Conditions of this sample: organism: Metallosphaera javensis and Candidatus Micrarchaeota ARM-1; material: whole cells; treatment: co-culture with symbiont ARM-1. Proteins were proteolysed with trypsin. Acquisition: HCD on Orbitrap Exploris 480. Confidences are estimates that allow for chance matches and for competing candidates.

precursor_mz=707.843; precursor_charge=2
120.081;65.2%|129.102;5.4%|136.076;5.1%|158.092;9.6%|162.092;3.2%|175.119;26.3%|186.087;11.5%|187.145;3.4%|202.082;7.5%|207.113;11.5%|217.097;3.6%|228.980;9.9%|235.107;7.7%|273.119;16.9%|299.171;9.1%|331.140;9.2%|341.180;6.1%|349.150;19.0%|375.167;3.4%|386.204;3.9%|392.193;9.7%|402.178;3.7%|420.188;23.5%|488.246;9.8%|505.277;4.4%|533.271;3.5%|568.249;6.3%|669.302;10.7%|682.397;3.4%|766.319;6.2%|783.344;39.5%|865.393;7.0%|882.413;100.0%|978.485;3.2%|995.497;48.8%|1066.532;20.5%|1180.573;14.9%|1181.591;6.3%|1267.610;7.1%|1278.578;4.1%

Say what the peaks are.
- y1, 175.119
- y4, 568.249
- y5, 669.302
- y6, 783.344
- y7, 882.413
- y8, 995.497
- y9, 1066.532
- y10, 1180.573
- y11, 1267.610
- b2, 235.107
- b3, 349.150
- b4, 420.188
- b5, 533.271
- y1-NH3, 158.092
- y2-NH3, 273.119
- y6-NH3, 766.319
- y7-NH3, 865.393
- b2-H2O, 217.097
- b3-H2O, 331.140
- b4-H2O, 402.178
- a2, 207.113
- a4, 392.193
- a5, 505.277
- int(NA), 186.087
- int(SN), 202.082
- int(NAI), 299.171
- int(SNAI), 386.204
- F immonium, 120.081

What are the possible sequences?
FSNAIVNTFMDR
Confidence: 99%

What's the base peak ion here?
The annotation at m/z 882.413 is y7, which stands for the last 7 residues (VNTFMDR), charge 1+.